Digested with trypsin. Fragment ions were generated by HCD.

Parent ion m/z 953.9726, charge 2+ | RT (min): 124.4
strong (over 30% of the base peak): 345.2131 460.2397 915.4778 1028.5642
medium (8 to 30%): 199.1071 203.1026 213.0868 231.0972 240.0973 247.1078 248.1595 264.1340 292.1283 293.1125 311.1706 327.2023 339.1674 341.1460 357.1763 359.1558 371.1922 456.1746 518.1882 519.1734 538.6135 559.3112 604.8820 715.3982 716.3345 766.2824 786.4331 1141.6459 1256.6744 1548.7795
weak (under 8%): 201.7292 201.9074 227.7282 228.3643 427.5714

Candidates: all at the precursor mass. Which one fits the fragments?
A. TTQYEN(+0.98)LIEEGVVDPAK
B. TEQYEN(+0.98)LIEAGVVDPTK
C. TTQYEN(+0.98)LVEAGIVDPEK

Answer: B
Matches among the b and y ions: 1 for A, 14 for B and 1 for C.

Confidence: 0.90
Peak identities: y3 at 345.21; y4 at 460.24; y9 at 915.48; y10 at 1028.56; b3 at 359.16; y8 at 786.43; y7 at 715.40; y5 at 559.31; a2 at 203.10; b2 at 231.10; y12 at 1256.67; y3-H2O at 327.20; internal QY-CO at 264.13; y2 at 248.16; y14 at 1548.78; y11 at 1141.65; internal QY at 292.13; internal EAGV at 357.18; internal PT at 199.11; b2-H2O at 213.09; internal YE at 293.11; b3-H2O at 341.15; b6 at 766.28; internal IEAG at 371.19